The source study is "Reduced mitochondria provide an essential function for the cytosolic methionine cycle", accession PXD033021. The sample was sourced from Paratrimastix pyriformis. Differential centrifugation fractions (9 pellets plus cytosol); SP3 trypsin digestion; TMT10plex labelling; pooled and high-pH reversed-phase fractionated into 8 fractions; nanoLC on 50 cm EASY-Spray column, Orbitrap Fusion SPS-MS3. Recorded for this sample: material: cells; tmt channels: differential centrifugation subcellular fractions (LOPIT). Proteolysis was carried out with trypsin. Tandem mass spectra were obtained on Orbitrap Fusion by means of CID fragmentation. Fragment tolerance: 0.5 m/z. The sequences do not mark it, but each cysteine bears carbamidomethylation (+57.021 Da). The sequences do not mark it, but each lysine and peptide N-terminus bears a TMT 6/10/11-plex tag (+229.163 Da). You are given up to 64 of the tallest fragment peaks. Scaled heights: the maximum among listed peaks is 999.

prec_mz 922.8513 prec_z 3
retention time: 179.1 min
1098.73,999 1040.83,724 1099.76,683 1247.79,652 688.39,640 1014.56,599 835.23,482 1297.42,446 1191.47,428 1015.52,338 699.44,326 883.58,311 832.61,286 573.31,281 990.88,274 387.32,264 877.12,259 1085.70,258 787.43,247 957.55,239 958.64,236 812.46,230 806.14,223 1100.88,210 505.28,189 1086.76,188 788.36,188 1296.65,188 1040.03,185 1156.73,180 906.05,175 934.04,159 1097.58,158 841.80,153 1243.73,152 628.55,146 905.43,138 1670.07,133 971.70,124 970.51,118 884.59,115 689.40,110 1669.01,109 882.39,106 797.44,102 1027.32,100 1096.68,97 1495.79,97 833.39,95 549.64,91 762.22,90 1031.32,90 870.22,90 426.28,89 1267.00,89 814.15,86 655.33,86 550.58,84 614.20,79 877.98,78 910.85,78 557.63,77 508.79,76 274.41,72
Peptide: TLLAALASGAPAEQSAAGGLVDWLVR - firm, 99%
PTMs: only the fixed ones; Formula: C121[13C]4H205N32[15N]O37; Calculated monoisotopic mass: 2765.5279 Da; Error: +1.5 ppm; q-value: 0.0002; Protein's organism: Paratrimastix pyriformis; Measured neutral mass: 2765.532 Da; Order not shown by the fragments: T1-A4, G9-A10, P11-Q14, G19-L20, L24-V25
Fragment annotation: y3 = 387.32; b2-H2O = 426.28; y4 = 573.31; b4 = 628.55; y5 = 688.39; y5+i = 689.40; b5 = 699.44; y6 = 787.43; b15^2 = 806.14; b6 = 812.46; b16-H2O^2 = 832.61; y16^2 = 835.23; b16^2 = 841.80; b17^2 = 877.12; b7 = 883.58; b7+i = 884.59; b18^2 = 905.43; y8 = 957.55; b8 = 970.51; b20^2 = 990.88; y9 = 1014.56; y9+i = 1015.52; b21-H2O^2 = 1031.32; b21^2 = 1040.03; y10 = 1085.70; y10+i = 1086.76; y23-H2O^2 = 1096.68; b22^2 = 1097.58; b10 = 1098.73; b10+i = 1099.76; y11 = 1156.73; y12 = 1243.73; b25^2 = 1296.65; y16 = 1669.01; y16+i = 1670.07